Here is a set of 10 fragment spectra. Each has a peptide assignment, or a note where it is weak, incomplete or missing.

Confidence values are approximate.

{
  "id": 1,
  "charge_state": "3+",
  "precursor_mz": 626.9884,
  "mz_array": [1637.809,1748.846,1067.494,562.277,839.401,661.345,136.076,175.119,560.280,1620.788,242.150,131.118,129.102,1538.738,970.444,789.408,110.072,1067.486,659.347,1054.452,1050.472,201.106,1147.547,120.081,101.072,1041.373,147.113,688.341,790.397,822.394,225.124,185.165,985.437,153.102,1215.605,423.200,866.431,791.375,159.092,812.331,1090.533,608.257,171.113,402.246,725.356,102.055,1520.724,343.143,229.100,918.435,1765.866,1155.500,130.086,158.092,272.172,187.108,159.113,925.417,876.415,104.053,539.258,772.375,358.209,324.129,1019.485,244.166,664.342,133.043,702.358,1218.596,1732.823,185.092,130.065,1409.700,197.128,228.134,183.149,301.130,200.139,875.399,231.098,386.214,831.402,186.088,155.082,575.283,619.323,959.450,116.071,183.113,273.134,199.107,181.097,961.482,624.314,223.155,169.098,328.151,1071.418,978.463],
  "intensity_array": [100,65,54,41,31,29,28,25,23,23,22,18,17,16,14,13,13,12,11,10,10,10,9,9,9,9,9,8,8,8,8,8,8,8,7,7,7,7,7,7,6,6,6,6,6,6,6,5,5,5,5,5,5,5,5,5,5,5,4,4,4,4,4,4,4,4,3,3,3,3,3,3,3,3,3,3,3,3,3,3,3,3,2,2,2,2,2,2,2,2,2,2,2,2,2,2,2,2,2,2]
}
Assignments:
- 175.119: y1 +R
- 402.246: y3 +QV
- 562.277: y4 +C[Carbamidomethyl]
- 661.345: y5 +V
- 789.408: y6 +Q
- 1019.485: y8 +TE
- 1215.605: y10 +PV
- 1409.700: y11 +H[Carbamidomethyl]
- 1538.738: y12 +E
- 1637.809: y13 +V
- 1765.866: y14 +Q
- 242.150: b2 +LQ
- 664.342: b5 +VEH[Carbamidomethyl]
- 659.347: b11 2+
- 158.092: y1-NH3
- 772.375: y6-NH3
- 1520.724: y12-H2O
- 1620.788: y13-NH3
- 1748.846: y14-NH3
- 225.124: b2-NH3
- 197.128: internal PV
- 200.139: internal QV-CO
- 228.134: internal QV
- 231.098: internal TE
- 324.129: internal EH[Carbamidomethyl]
- 423.200: internal VEH[Carbamidomethyl]
- 101.072: imm Q
- 102.055: imm E
- 110.072: imm H
- 133.043: imm C(cam)
Peptide: LQVEH[Carbamidomethyl]PVTEQVC[Carbamidomethyl]QVR (very likely)
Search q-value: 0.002

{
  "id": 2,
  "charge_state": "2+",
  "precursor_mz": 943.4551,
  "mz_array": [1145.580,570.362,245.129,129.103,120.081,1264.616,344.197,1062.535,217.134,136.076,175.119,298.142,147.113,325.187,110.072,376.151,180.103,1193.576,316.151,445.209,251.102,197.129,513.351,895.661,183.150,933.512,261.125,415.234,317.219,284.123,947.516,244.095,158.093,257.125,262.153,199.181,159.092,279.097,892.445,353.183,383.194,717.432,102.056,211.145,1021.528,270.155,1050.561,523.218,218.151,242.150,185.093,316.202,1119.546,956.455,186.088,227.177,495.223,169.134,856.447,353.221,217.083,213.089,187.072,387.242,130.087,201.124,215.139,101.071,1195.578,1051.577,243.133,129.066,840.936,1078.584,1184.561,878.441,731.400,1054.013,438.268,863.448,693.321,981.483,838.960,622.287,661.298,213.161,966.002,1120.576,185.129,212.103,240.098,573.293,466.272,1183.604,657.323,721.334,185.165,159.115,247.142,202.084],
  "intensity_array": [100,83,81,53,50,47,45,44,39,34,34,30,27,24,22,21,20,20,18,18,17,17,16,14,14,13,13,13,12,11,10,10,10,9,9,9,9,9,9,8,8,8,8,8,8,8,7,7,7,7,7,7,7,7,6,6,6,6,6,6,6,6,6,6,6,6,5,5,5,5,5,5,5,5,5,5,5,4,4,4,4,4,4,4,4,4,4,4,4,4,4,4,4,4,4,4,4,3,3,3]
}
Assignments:
- 147.113: y1 +K
- 218.151: y2 +A
- 317.219: y3 +V
- 570.362: y6 +PGV
- 717.432: y7 +F
- 947.516: y9 +TE
- 1062.535: y10 +D
- 1193.576: y11 +M
- 1264.616: y12 +A
- 279.097: b2 +DY
- 376.151: b3 +P
- 523.218: b4 +F
- 622.287: b5 +V
- 693.321: b6 +A
- 129.103: y1-H2O
- 130.087: y1-NH3
- 201.124: y2-NH3
- 415.234: y8-NH3 2+
- 251.102: a2
- 495.223: a4
- 344.197: internal PFV
- 661.298: internal PFVAMD
- 102.056: imm E
- 120.081: imm F
- 136.076: imm Y
Peptide: DYPFVAMDTEFPGVVAK (near certain)
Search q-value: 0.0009

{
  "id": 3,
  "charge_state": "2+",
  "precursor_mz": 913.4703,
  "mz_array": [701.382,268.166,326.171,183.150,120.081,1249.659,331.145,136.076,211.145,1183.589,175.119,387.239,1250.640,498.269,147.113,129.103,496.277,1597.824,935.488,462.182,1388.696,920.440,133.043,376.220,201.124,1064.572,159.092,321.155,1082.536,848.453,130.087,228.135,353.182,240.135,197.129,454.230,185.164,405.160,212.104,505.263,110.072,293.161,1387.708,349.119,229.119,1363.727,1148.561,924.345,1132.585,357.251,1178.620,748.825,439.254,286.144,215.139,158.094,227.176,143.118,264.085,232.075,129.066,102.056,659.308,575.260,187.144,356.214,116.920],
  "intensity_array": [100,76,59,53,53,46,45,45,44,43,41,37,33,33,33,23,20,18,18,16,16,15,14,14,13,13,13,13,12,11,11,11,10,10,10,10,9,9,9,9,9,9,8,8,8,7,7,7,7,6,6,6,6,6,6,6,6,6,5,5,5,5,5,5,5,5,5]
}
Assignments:
- 147.113: y1 +K
- 376.220: y3 +QT
- 505.263: y4 +E
- 701.382: y6 +PV
- 848.453: y7 +F
- 935.488: y8 +S
- 1183.589: y10 +TF
- 1597.824: y14
- 229.119: b2 +[Formyl]-TV
- 326.171: b3 +P
- 439.254: b4 +L
- 496.277: b5 +G
- 129.103: y1-H2O
- 130.087: y1-NH3
- 102.056: a1
- 201.124: a2
- 268.166: internal PLG
- 454.230: internal PVEQ
- 120.081: imm F
Peptide: [Formyl]-TVPLGFTFSFPVEQTK (very likely) or T[Formyl]VPLGFTFSFPVEQTK (long shot)
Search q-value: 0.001

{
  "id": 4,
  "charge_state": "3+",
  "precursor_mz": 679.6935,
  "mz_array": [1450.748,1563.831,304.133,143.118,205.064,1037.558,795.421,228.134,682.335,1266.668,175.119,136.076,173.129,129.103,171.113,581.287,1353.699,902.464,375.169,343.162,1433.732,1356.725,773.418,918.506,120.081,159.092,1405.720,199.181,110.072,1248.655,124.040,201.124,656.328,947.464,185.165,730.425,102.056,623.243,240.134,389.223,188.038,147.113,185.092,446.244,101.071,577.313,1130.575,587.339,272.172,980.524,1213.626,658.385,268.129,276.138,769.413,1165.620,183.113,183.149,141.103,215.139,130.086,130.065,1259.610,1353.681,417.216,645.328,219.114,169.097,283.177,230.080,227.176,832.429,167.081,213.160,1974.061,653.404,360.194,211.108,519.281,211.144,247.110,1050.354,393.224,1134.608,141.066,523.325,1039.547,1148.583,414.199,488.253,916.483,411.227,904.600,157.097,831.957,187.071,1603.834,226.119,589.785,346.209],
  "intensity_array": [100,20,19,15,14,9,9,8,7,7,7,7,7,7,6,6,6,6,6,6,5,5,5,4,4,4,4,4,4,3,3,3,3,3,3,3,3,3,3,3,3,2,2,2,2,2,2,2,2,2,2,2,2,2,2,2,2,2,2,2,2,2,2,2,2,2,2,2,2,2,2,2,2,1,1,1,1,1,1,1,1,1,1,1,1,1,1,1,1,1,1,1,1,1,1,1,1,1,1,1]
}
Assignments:
- 175.119: y1 +R
- 393.224: y3 +AF
- 581.287: y5 +GM
- 682.335: y6 +T
- 795.421: y7 +L
- 1037.558: y9 +GK[Carbamidomethyl]
- 519.281: y9 2+
- 1165.620: y10 +Q
- 1266.668: y11 +T
- 1353.699: y12 +S
- 1450.748: y13 +P
- 1563.831: y14 +I
- 831.957: y15 2+ +V
- 171.113: b2 +AV
- 228.134: b3 +G
- 375.169: b4 +M[Oxidation]
- 1148.583: y10-NH3
- 1248.655: y11-H2O
- 1433.732: y13-NH3
- 773.418: y14-H2O 2+
- 523.325: b6-CH4SO
- 143.118: a2
- 129.103: internal VG-CO
- 157.097: internal VG
- 167.081: internal PS-H2O
- 183.149: internal IP-CO
- 185.092: internal PS
- 185.165: internal VI-CO
- 205.064: internal GM[Oxidation]
- 211.144: internal IP
- 213.160: internal VI
- 215.139: internal LT
- 219.114: internal AF
- 247.110: internal M[Oxidation]V
- 304.133: internal VGM[Oxidation]
- 360.194: internal M[Oxidation]VI
- 414.199: internal PSTQ
- 417.216: internal GM[Oxidation]VI
- 101.071: imm Q
- 120.081: imm F
Peptide: AVGM[Oxidation]VIPSTQGK[Carbamidomethyl]LTGMAFR (likely)

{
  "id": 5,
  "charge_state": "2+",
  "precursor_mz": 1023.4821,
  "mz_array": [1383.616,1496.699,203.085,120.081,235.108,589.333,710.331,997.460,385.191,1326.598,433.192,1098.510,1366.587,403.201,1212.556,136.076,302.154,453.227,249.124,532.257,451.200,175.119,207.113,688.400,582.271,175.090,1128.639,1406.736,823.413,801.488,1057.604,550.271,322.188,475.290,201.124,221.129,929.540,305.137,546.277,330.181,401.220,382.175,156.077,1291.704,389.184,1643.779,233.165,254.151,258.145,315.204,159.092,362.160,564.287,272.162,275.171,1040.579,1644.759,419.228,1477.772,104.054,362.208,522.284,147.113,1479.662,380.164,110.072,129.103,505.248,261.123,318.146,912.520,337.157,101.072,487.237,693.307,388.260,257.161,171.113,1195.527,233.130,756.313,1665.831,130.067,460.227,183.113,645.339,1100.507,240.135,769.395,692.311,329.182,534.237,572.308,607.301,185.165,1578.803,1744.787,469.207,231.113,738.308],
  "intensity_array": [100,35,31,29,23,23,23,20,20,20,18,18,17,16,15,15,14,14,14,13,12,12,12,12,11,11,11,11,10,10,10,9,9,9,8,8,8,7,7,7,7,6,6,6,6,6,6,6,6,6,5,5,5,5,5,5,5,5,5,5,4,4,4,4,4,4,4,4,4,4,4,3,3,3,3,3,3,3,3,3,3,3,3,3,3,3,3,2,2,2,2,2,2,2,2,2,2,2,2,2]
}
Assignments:
- 175.119: y1 +R
- 322.188: y2 +F
- 453.227: y3 +M
- 582.271: y4 +E
- 710.331: y5 +Q
- 823.413: y6 +I
- 997.460: y7 +C[Propionamide]
- 1098.510: y8 +T
- 1212.556: y9 +N
- 1326.598: y10 +N
- 1383.616: y11 +G
- 692.311: y11 2+
- 1496.699: y12 +I
- 1643.779: y13 +F
- 203.085: b2 +MA
- 302.154: b3 +V
- 403.201: b4 +T
- 550.271: b5 +F
- 693.307: y5-NH3
- 1195.527: y9-NH3
- 1366.587: y11-NH3
- 1479.662: y12-NH3
- 385.191: b4-H2O
- 532.257: b5-H2O
- 645.339: b6-H2O
- 175.090: a2
- 171.113: internal AV
- 183.113: internal VT-H2O
- 201.124: internal VT
- 221.129: internal TF-CO
- 231.113: internal TF-H2O
- 249.124: internal TF
- 254.151: internal AVT-H2O
- 272.162: internal AVT
- 362.208: internal TFI
- 389.184: internal TC[Propionamide]I
- 419.228: internal AVTF
- 101.072: imm Q
- 104.054: imm M
- 120.081: imm F
Peptide: MAVTFIGNNTC[Propionamide]IQEMFR (very likely)
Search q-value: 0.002

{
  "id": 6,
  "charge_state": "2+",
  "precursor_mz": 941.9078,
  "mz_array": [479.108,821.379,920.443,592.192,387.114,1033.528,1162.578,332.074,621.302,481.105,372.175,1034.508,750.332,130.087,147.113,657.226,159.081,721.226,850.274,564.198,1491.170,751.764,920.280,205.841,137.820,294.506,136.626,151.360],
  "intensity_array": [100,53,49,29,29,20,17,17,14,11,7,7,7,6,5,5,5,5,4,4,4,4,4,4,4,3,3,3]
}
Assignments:
- 147.113: y1 +K
- 621.302: y6
- 750.332: y7 +E
- 821.379: y8 +A
- 920.443: y9 +V
- 1033.528: y10 +I
- 1162.578: y11 +E
- 332.074: b3 +C[Pyro-carbamidomethyl]MG
- 479.108: b4 +M[Oxidation]
- 592.192: b5 +L
- 721.226: b6 +E
- 850.274: b7 +E
- 130.087: y1-NH3
- 564.198: a5
- 372.175: internal LEE
Peptide: C[Pyro-carbamidomethyl]MGM[Oxidation]LEEIVAEGC[Carbamidomethyl]SAVK (likely)

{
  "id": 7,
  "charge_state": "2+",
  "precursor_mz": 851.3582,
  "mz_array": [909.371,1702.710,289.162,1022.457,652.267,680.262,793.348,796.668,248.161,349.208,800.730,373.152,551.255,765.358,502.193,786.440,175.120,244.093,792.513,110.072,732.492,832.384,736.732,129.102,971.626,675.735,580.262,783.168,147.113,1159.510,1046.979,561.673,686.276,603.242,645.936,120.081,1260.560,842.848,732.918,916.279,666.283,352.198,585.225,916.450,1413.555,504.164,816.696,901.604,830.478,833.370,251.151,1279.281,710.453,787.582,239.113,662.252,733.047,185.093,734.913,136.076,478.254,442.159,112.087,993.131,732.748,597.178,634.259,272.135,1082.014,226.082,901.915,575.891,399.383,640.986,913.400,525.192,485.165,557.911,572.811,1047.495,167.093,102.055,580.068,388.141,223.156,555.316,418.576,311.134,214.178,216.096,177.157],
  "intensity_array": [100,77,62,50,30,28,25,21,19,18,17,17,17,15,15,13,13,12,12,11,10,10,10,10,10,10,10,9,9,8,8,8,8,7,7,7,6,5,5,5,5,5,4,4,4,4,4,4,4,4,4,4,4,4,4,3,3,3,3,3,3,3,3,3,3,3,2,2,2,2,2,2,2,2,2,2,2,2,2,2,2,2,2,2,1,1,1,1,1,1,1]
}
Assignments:
- 175.120: y1 +R
- 289.162: y2 +N
- 551.255: y4 +FD
- 666.283: y5 +D
- 909.371: y8 +GGE
- 1022.457: y9 +L
- 1159.510: y10 +H
- 580.262: y10 2+
- 1260.560: y11 +T
- 442.159: b5
- 680.262: b7 +TH
- 793.348: b8 +L
- 1413.555: b14
- 272.135: y2-NH3
- 525.192: b6-H2O
- 662.252: b7-H2O
- 652.267: a7
- 765.358: a8
- 842.848: prec-NH3 2+
- 223.156: internal HL-CO
- 226.082: internal GGE-H2O
- 239.113: internal TH
- 244.093: internal GGE
- 251.151: internal HL
- 352.198: internal THL
- 102.055: imm E
- 110.072: imm H
- 112.087: imm R-NH3
- 120.081: imm F
Peptide: ATN[Ammonia-loss]GDTHLGGEDFDNR (likely)

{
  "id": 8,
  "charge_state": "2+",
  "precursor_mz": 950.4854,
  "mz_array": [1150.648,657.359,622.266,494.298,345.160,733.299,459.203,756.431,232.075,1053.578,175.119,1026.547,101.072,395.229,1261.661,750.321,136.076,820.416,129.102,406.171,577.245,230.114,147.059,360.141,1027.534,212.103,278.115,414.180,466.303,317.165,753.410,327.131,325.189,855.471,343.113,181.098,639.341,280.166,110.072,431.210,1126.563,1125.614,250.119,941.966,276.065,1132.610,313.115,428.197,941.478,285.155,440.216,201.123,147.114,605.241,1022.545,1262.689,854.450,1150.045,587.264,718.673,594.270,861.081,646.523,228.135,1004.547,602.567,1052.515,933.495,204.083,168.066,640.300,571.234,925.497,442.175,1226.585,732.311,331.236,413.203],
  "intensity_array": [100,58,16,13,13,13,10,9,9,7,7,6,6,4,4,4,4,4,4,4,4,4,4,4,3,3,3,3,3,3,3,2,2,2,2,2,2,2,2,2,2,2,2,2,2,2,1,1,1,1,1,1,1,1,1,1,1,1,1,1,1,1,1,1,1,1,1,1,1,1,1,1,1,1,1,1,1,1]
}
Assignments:
- 147.114: y1 +K
- 331.236: y3 +LA
- 657.359: y7
- 756.431: y8 +V
- 1150.648: y12
- 232.075: b2 +C[Propionamide]G
- 345.160: b3 +I
- 459.203: b4 +N
- 622.266: b5 +Y
- 750.321: b6 +Q
- 129.102: y1-H2O
- 201.123: y2-NH3
- 639.341: y7-H2O
- 854.450: y17-H2O 2+
- 442.175: b4-NH3
- 605.241: b5-NH3
- 732.311: b6-H2O
- 733.299: b6-NH3
- 1226.585: b11-NH3
- 147.059: a1
- 204.083: a2
- 317.165: a3
- 431.210: a4
- 594.270: a5
- 941.478: prec-H2O 2+
- 941.966: prec-NH3 2+
- 212.103: internal PGG
- 228.135: internal IN
- 250.119: internal NY-CO
- 278.115: internal NY
- 285.155: internal GIN
- 327.131: internal PGGD
- 395.229: internal PPTV
- 406.171: internal NYQ
- 440.216: internal PGGDL
- 494.298: internal PPTVV
- 101.072: imm Q
- 136.076: imm Y
Peptide: C[Propionamide]GINYQPPTVVPGGDLAK (likely)

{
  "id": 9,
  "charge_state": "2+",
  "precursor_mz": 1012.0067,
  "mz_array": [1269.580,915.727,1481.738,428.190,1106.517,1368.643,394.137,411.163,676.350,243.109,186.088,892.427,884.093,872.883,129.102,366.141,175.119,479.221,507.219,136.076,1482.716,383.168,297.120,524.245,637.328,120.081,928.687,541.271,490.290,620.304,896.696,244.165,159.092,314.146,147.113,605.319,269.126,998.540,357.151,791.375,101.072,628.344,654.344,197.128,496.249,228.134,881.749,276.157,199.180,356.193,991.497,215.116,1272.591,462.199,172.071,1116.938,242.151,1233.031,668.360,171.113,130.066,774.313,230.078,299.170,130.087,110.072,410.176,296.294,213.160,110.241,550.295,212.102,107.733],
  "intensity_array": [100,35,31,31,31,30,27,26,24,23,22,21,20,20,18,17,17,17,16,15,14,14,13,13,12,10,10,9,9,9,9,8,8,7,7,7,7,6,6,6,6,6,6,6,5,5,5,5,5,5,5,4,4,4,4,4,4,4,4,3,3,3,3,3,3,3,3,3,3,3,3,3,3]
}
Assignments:
- 147.113: y1 +K
- 276.157: y2 +E
- 490.290: y4 +TL
- 605.319: y5 +D
- 676.350: y6 +A
- 791.375: y7 +D
- 892.427: y8 +T
- 991.497: y9 +V
- 496.249: y9 2+
- 1106.517: y10 +D
- 1269.580: y11 +Y
- 1368.643: y12 +V
- 1481.738: y13 +L
- 186.088: b2 +NA
- 357.151: b4 +NG
- 428.190: b5 +A
- 541.271: b6 +I
- 129.102: y1-H2O
- 130.087: y1-NH3
- 410.176: b5-H2O
- 411.163: b5-NH3
- 524.245: b6-NH3
- 637.328: b7-NH3
- 172.071: internal NG
- 213.160: internal LV
- 242.151: internal GAI
- 243.109: internal ANG
- 314.146: internal ANGA
- 356.193: internal NGAI
- 136.076: imm Y
Peptide: NANGAILVYDVTDADTLEK isolated at M+1 (near certain)
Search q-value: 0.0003

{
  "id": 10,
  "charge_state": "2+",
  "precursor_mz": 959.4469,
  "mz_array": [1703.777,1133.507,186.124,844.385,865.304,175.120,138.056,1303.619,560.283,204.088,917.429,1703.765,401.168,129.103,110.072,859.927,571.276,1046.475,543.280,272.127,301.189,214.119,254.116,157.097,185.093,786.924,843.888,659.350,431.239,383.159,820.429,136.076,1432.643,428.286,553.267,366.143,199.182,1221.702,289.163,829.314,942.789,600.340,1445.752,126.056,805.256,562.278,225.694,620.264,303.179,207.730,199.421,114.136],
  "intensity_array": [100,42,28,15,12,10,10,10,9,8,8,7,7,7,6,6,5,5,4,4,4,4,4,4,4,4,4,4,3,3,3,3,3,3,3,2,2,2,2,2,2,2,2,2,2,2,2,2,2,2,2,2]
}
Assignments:
- 175.120: y1 +R
- 303.179: y2 +Q
- 431.239: y3 +Q
- 560.283: y4 +E
- 659.350: y5 +V
- 917.429: y7 +EE
- 1046.475: y8 +E
- 1133.507: y9 +S
- 1303.619: y11 +GL
- 1432.643: y12 +E
- 1703.777: y15 +PSS
- 214.119: b2 +NV
- 843.888: y15-NH3 2+
- 186.124: a2
- 157.097: internal PS-CO
- 185.093: internal PS
- 254.116: internal PSS-H2O
- 272.127: internal PSS
- 401.168: internal PSSE
- 571.276: internal PSSEGL
- 844.385: y15-NH3 2+ 13C
Peptide: NVPSSEGLSEEEVEQQR isolated at M+1 (near certain)
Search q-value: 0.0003

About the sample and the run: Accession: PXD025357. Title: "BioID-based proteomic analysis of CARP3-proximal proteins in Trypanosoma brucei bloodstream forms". In terms of species, the sample is from Trypanosoma brucei. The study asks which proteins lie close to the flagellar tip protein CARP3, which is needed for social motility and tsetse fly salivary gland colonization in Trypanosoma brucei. The enzyme used for digestion was trypsin. Tandem mass spectra were obtained on Q Exactive. Note that fragments of known charge are reported as if singly charged.